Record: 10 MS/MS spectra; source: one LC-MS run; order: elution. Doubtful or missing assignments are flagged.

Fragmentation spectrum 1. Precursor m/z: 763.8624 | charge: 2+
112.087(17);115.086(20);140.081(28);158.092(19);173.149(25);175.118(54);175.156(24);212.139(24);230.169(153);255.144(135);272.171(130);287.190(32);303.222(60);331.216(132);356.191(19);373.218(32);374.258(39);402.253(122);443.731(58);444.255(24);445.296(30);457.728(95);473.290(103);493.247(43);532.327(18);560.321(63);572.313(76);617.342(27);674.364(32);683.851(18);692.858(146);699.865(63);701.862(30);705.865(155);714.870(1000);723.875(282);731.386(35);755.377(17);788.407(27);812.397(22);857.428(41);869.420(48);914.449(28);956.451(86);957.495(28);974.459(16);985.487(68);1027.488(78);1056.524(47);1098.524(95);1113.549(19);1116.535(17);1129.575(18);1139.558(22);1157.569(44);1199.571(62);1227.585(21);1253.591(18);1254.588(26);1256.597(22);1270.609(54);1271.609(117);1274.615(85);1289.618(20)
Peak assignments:
112.087  imm(R-NH3)
158.092  y1-NH3
175.118  y1
230.169  cleaved tag
255.144  y2-NH3
272.171  y2
303.222  a1
331.216  b1
356.191  y3-NH3
373.218  y3
374.258  a2
402.253  b2
444.255  y4
445.296  a3
473.290  b3
532.327  a4
560.321  b4
572.313  y6
617.342  b5
674.364  b6
714.870  precursor-H3PO4^2+
731.386  b7
755.377  y9-H3PO4
788.407  b8
812.397  y10-H3PO4
857.428  b9-H3PO4
869.420  y11-H3PO4
914.449  b10-H3PO4
956.451  y12-H3PO4
985.487  b11-H3PO4
1027.488  y13-H3PO4
1056.524  b12-H3PO4
1098.524  y14-H3PO4
1157.569  b13-H3PO4
Top hit: [+229.1629]-TAASGGGGS[+79.9663]GAATPR
Assignment confidence: almost certain
Modified residues: a TMT 6/10/11-plex tag on the N-terminus and phosphorylation on S9
Formula: C55[13C]4H101N19[15N]O25P
Error: +0.9 ppm
Backbone bonds with an ion: 13 of 14

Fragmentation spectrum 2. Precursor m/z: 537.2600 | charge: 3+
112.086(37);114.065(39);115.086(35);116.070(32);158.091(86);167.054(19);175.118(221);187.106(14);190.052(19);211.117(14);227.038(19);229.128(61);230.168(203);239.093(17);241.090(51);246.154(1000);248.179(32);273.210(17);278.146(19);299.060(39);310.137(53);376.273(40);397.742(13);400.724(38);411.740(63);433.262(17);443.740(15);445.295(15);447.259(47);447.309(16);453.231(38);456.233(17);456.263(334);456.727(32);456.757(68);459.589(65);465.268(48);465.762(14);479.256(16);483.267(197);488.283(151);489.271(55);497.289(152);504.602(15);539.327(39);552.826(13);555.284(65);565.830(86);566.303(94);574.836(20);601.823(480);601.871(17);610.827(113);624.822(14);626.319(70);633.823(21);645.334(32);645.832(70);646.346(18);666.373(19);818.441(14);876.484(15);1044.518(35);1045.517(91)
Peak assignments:
112.086  imm(R-NH3)
158.091  y1-NH3
175.118  y1
190.052  b1
229.128  y2-NH3
230.168  cleaved tag
246.154  y2
278.146  y5^2+
310.137  internal-PPD
443.740  b5-H3PO4^2+
479.256  b6-H3PO4^2+
504.602  precursor-H3PO4^3+
555.284  y5
626.319  y6
633.823  b9-H3PO4^2+
Top hit: [+42.0106]-M[+15.9949]NK[+229.1629]S[+79.9663]RAPPDAR
Assignment confidence: about even

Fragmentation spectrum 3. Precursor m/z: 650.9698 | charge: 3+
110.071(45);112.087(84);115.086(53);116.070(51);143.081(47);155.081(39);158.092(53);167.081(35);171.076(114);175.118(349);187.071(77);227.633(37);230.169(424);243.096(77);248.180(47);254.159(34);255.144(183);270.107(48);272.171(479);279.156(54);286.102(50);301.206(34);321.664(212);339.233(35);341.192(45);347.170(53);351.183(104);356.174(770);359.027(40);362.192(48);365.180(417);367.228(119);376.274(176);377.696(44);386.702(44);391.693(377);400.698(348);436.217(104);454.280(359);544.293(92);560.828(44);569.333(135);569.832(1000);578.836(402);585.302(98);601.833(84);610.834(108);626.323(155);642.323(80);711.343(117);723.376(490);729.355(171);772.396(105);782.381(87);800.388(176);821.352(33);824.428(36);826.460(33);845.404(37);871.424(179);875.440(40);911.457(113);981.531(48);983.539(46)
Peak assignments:
110.071  imm(H)
112.087  imm(R-NH3)
115.086  internal-AA-CO
143.081  internal-AA
155.081  internal-PG
158.092  y1-NH3
175.118  y1
227.633  b2^2+
230.169  cleaved tag
254.159  y2-H2O
255.144  y2-NH3
270.107  internal-PGD
272.171  y2
321.664  b4^2+
339.233  a1
341.192  y3-H3PO4
356.174  b5-H2O^2+
362.192  y7-H3PO4^2+
365.180  b5^2+
367.228  b1
391.693  b6-H2O^2+
400.698  b6^2+
436.217  b7^2+
454.280  y4-H3PO4
585.302  b3
626.323  y6-H3PO4
642.323  b4
711.343  b5-H2O
723.376  y7-H3PO4
729.355  b5
772.396  a6
782.381  b6-H2O
800.388  b6
821.352  y7
824.428  y8-H3PO4
871.424  b7
911.457  y9-H3PO4
Top hit: [+229.1629]-HSMGSAAASTPGDIS[+79.9663]PR
Assignment confidence: almost certain
Modified residues: a TMT 6/10/11-plex tag on the N-terminus and phosphorylation on S15
Formula: C74[13C]4H129N23[15N]O30PS
Error: +0.3 ppm
Backbone bonds with an ion: 10 of 16

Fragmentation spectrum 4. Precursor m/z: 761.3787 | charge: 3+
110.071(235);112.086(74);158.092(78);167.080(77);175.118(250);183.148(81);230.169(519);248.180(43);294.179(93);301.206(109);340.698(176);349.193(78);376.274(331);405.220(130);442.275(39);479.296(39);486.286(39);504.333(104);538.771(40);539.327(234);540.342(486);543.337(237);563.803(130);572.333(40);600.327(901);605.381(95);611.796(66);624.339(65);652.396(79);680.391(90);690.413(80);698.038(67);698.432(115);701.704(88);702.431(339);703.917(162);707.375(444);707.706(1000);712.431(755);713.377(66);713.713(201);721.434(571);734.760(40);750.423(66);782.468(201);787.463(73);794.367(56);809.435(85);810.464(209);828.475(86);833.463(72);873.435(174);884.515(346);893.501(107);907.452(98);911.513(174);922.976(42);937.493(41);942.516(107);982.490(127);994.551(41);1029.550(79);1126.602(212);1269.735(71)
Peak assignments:
230.169  cleaved tag
301.206  b1
376.274  y1
486.286  b4
504.333  y2
563.803  y10-H3PO4^2+
572.333  a6
600.327  b6
605.381  y3
702.431  y4
782.468  a8
810.464  b8
828.475  y6-H3PO4
893.501  b9-H2O
911.513  b9
942.516  y8-H3PO4
994.551  b10-CH4SO
1029.550  y9-H3PO4
1126.602  y10-H3PO4
Top hit: [+229.1629]-AAGGGGPITM[+15.9949]PSGGGS[+79.9663]PTQK[+229.1629]
Assignment confidence: almost certain
Modified residues: a TMT 6/10/11-plex tag on the N-terminus, oxidation on M10, phosphorylation on S16 and a TMT 6/10/11-plex tag on K20
Formula: C87[13C]8H159N24[15N]2O34PS
Error: -1.6 ppm
Backbone bonds with an ion: 9 of 19

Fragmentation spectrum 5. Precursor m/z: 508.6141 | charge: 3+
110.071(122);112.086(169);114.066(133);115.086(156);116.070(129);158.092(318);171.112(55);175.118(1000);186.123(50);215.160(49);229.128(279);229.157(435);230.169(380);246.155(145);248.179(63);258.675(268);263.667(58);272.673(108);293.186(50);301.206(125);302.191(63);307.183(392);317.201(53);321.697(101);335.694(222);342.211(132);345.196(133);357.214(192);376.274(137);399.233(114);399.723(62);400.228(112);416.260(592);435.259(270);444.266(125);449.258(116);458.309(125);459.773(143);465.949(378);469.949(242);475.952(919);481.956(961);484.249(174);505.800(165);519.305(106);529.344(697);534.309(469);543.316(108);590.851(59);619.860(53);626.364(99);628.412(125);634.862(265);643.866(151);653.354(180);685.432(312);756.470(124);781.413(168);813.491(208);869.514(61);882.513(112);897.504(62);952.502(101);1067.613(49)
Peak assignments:
112.086  imm(R-NH3)
158.092  y1-NH3
171.112  internal-LG
175.118  y1
229.128  y2-NH3
229.157  b2^2+
230.169  cleaved tag
246.155  y2
263.667  b3-H2O^2+
272.673  b3^2+
301.206  b1
307.183  b4-H3PO4^2+
335.694  b5-H3PO4^2+
342.211  y3-NH3
399.233  y4-NH3
399.723  b7-H3PO4^2+
416.260  y4
449.258  b8-H3PO4^2+
475.952  precursor-H3PO4^3+
505.800  b9-H3PO4^2+
529.344  y5
534.309  b10-H3PO4^2+
590.851  b11-H3PO4^2+
626.364  b12-H3PO4^2+
628.412  y6
685.432  y7
756.470  y8
813.491  y9
882.513  y10-H3PO4
897.504  b8-H3PO4
1067.613  b10-H3PO4
Top hit: [+229.1629]-ARSS[+79.9663]GAGVLGLAR
Assignment confidence: more likely than not
Other contenders: [+229.1629]-ARS[+79.9663]SGAGVLGLAR [less likely]

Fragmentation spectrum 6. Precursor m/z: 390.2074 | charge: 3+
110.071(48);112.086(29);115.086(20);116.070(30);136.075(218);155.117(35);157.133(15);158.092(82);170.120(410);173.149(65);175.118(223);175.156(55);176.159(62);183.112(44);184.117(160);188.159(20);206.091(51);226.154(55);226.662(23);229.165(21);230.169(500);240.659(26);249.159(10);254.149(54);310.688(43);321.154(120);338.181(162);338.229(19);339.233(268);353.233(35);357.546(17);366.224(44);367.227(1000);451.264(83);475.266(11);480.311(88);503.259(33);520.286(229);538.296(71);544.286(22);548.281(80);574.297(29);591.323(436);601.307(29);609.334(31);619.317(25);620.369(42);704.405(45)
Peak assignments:
110.071  imm(H)
112.086  imm(R-NH3)
136.075  imm(Y)
158.092  y1-NH3
175.118  y1
184.117  b1^2+
230.169  cleaved tag
240.659  b2^2+
310.688  b4-H3PO4^2+
321.154  y2-NH3
338.181  y2
339.233  a1
357.546  precursor-H3PO4^3+
367.227  b1
451.264  y3
480.311  b2
520.286  y4-H3PO4
591.323  y5-H3PO4
620.369  b4-H3PO4
704.405  y6-H3PO4
Top hit: [+229.1629]-HLAS[+79.9663]LYR
Assignment confidence: almost certain
Modified residues: a TMT 6/10/11-plex tag on the N-terminus and phosphorylation on S4
Formula: C47[13C]4H83N13[15N]O15P
Error: -0.1 ppm
Backbone bonds with an ion: 5 of 6

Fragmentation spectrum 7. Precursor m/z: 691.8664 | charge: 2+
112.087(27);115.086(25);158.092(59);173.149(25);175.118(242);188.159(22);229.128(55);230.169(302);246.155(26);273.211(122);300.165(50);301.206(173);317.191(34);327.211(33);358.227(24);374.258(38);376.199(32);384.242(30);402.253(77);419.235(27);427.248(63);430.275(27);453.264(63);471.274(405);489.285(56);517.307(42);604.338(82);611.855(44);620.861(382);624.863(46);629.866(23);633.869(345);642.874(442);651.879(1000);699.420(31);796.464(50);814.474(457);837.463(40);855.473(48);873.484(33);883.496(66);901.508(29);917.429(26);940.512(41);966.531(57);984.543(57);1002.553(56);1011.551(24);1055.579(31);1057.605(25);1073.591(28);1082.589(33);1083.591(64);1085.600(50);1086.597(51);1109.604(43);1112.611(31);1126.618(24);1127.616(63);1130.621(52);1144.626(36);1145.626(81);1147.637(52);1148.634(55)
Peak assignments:
112.087  imm(R-NH3)
158.092  y1-NH3
175.118  y1
229.128  y2-NH3
230.169  cleaved tag
246.155  y2
273.211  a1
300.165  y3-NH3
301.206  b1
317.191  y3
374.258  a2
384.242  b2-H2O
402.253  b2
430.275  y4
471.274  b3-H3PO4
517.307  y5
604.338  y6
642.874  precursor-H3PO4^2+
796.464  y8-H2O
814.474  y8
855.473  b7-H3PO4
883.496  y9-H3PO4
984.543  y10-H3PO4
Top hit: [+229.1629]-ATS[+79.9663]PISSLAAR
Assignment confidence: highly likely
Modified residues: a TMT 6/10/11-plex tag on the N-terminus and phosphorylation on S3
Formula: C53[13C]4H101N15[15N]O21P
Error: +0.9 ppm
Backbone bonds with an ion: 9 of 10

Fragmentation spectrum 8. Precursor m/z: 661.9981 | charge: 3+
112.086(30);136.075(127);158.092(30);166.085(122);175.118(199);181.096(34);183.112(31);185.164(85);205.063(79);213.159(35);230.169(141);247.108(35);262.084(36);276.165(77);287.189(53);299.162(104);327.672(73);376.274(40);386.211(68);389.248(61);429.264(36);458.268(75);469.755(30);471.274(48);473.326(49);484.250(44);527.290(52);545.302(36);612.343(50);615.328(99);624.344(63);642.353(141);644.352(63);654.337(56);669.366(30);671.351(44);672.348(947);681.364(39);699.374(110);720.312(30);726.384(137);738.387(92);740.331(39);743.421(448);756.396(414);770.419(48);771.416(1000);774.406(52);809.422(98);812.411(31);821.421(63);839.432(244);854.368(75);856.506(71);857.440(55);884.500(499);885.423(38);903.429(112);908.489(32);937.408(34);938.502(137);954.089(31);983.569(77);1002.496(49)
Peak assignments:
112.086  imm(R-NH3)
158.092  y1-NH3
175.118  y1
185.164  internal-VL-CO
205.063  internal-M[+15.9949]G
213.159  internal-VL
230.169  cleaved tag
247.108  internal-VM[+15.9949]
262.084  internal-M[+15.9949]GG
276.165  y2
287.189  b1
389.248  y3
458.268  y4-H3PO4
471.274  b3
545.302  y5-H3PO4
615.328  b5
642.353  y6-H3PO4
644.352  a6
654.337  b6-H2O
672.348  b6
699.374  y7-H3PO4
740.331  y6
743.421  a7
756.396  y8-H3PO4
771.416  b7
854.368  y8
856.506  a8
884.500  b8
903.429  y9-H3PO4
937.408  y9-CH4SO
983.569  b9
1002.496  y10-H3PO4
Top hit: [+229.1629]-GPSGSGVLVM[+15.9949]GGPSS[+79.9663]LTR
Assignment confidence: highly likely
Other contenders: [+229.1629]-GPSGSGVLVM[+15.9949]GGPS[+79.9663]SLTR [less likely]
Modified residues: a TMT 6/10/11-plex tag on the N-terminus, oxidation on M10 and phosphorylation on S15
Formula: C77[13C]4H140N22[15N]O30PS
Error: +1.3 ppm
Backbone bonds with an ion: 12 of 17

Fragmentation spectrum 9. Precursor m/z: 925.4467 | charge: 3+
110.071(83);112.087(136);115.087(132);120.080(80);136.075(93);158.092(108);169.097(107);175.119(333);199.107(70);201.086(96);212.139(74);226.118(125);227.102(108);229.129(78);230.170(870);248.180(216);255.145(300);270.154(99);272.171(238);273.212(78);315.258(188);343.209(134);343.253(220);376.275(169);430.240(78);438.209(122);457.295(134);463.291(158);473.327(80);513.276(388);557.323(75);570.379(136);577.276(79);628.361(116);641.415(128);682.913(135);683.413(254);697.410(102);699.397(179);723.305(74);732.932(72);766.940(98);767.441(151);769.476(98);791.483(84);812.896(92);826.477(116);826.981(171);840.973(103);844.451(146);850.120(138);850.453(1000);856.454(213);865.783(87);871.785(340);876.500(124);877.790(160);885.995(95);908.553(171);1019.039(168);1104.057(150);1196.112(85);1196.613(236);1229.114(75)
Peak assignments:
112.087  imm(R-NH3)
120.080  imm(F)
158.092  y1-NH3
175.119  y1
230.170  cleaved tag
255.145  y2-NH3
272.171  y2
315.258  a1
343.209  y3
343.253  b1
430.240  y4
457.295  b2
463.291  b6^2+
513.276  y5-CH4SO
570.379  b3
577.276  y5
641.415  b4
766.940  b13-H3PO4^2+
767.441  b13-H3PO4^2+ isotope
769.476  b5
908.553  b6-NH3
Top hit: [+229.1629]-INLAQRPPSSVAS[+79.9663]FAM[+15.9949]SDM[+15.9949]SAPR
Assignment confidence: about even
Other contenders: [+229.1629]-INLAQRPPSS[+79.9663]VASFAM[+15.9949]SDM[+15.9949]SAPR [less likely]; [+229.1629]-INLAQRPPS[+79.9663]SVASFAM[+15.9949]SDM[+15.9949]SAPR [less likely]

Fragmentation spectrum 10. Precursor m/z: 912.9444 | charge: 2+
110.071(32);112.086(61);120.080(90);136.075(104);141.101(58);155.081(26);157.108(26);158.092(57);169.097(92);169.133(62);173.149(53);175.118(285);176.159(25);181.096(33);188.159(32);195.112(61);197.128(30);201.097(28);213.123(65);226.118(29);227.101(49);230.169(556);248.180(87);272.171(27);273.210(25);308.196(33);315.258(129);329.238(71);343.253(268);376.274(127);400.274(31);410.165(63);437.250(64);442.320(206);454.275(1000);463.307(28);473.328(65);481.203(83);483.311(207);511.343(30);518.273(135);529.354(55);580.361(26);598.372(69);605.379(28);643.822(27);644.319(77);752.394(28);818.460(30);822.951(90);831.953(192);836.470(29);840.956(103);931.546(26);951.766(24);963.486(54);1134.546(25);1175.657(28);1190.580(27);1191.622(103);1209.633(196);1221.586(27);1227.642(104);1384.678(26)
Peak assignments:
112.086  imm(R-NH3)
136.075  imm(Y)
157.108  y1-H2O
158.092  y1-NH3
175.118  y1
230.169  cleaved tag
315.258  a1
343.253  b1
442.320  b2
454.275  y4-CH4SO
511.343  b3-H2O
518.273  y4
529.354  b3
598.372  b4-H3PO4
818.460  b6-H3PO4
931.546  b7-H3PO4
1209.633  b9-H3PO4
Top hit: [+229.1629]-LVSS[+79.9663]GYIYDPVM[+15.9949]R
Assignment confidence: more likely than not

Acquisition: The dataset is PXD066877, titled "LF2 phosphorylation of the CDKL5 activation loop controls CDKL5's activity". Sample organism: Chlamydomonas reinhardtii. Sample details: method: TMT 6-plex, Q Exactive Plus. The digestion used trypsin. The fragments were produced by HCD.